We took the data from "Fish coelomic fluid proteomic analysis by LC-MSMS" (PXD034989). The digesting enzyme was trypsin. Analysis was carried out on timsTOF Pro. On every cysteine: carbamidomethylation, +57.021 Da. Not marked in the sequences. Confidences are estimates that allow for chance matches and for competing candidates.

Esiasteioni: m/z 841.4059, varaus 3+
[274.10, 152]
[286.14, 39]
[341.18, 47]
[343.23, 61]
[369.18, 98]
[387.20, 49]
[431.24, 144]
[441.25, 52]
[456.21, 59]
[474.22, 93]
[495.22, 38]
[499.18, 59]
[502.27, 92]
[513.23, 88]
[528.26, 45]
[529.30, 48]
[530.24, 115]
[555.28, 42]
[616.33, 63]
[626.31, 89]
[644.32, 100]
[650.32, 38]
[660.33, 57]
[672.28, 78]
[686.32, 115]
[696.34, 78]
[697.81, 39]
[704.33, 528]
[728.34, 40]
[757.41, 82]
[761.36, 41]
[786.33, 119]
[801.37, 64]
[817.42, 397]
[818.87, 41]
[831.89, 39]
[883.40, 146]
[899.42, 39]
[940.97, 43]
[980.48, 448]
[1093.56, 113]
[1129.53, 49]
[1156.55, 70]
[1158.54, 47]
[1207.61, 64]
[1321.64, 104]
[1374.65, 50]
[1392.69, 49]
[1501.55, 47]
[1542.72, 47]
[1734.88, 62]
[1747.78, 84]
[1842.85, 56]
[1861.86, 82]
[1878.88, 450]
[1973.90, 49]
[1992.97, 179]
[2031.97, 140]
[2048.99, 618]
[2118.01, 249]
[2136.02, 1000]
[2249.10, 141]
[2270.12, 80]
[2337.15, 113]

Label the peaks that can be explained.
- 2136.02: y19
- 2048.99: y18
- 704.33: y6
- 1878.88: y16
- 980.48: y8
- 817.42: y7
- 2118.01: y19-H2O
- 274.10: b3
- 883.40: y15++
- 431.24: y3
- 2249.10: y20
- 2031.97: y18-NH3
- 686.32: y6-H2O
- 1093.56: y9
- 1321.64: y11
- 644.32: b7
- 369.18: b4-H2O
- 474.22: b5
- 502.27: y4
- 626.31: b7-H2O
- 513.23: b6-H2O
- 1747.78: y15-H2O
- 757.41: b8
- 1861.86: y16-NH3
- 1207.61: y10
- 616.33: a7
- 456.21: b5-H2O
- 1392.69: y12
- 1542.72: b15
- 818.87: y14++
- 761.36: y13++

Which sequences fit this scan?
DASLSGILEDEANNLYISDAFHK
Reliability: 99%

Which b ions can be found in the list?
b3, b5, b7, b8 and b15.

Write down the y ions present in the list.
y3, y4, y6, y7, y8, y9, y10, y11, y12, y13, y14, y15, y16, y18, y19 and y20.

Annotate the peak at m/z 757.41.
m/z 757.41 represents b8, namely the first 8 residues (DASLSGIL), charge 1+.

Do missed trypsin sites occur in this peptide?
Missed cleavages: none.